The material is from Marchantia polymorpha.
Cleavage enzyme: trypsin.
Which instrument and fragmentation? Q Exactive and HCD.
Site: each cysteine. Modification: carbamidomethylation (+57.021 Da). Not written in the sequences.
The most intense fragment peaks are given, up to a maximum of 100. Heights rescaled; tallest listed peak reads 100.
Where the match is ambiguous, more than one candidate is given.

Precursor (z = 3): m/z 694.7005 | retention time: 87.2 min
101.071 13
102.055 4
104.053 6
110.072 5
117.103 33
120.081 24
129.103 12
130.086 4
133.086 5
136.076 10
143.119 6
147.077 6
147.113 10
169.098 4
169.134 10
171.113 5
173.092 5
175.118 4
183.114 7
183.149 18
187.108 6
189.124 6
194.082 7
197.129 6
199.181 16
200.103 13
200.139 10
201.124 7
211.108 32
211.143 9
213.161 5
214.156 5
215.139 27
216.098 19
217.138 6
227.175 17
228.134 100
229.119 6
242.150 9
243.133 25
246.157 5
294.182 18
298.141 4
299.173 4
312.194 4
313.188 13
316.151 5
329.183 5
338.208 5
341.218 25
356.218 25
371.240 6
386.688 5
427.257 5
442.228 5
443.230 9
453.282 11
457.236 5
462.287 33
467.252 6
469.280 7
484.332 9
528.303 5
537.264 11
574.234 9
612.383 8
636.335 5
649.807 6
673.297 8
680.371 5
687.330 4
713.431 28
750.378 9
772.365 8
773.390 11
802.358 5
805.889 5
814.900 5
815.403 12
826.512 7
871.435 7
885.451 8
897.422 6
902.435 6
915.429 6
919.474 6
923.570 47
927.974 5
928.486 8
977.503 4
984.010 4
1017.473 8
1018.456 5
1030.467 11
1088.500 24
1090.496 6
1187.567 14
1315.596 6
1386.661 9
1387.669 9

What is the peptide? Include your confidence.
VQLLEIAQVADEHVNEFK - very strong, 99%

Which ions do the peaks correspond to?
101.071 [imm Q], 102.055 [imm E], 110.072 [imm H], 120.081 [imm F], 129.103 [y1-H2O+], 130.086 [y1-NH3+], 147.113 [y1+], 200.139 [a2+], 211.108 [b2-NH3+], 228.134 [b2+], 294.182 [y2+], 299.173 [int(AQV)], 313.188 [int(IAQ)], 338.208 [int(LLE-H2O)], 341.218 [b3+], 356.218 [int(LLE)], 427.257 [int(LEIA)], 442.228 [int(EIAQ)], 537.264 [y4+], 636.335 [y5+], 649.807 [y11-NH3++], 750.378 [y13++], 773.390 [y6+], 805.889 [y14-H2O++], 814.900 [y14++], 871.435 [y15++], 902.435 [y7+], 919.474 [y16-NH3++], 927.974 [y16++], 1017.473 [y8+], 1088.500 [y9+], 1187.567 [y10+], 1386.661 [y12+], 1387.669 [y12+ isotope]
Likely interfering peptide: QLSAEELSVLLGCPNPPQK/3 at m/z 694.03, with 242.150 [b2+], 329.183 [b3+], 469.280 [y4+], 680.371 [y6+], 897.422 [y8+]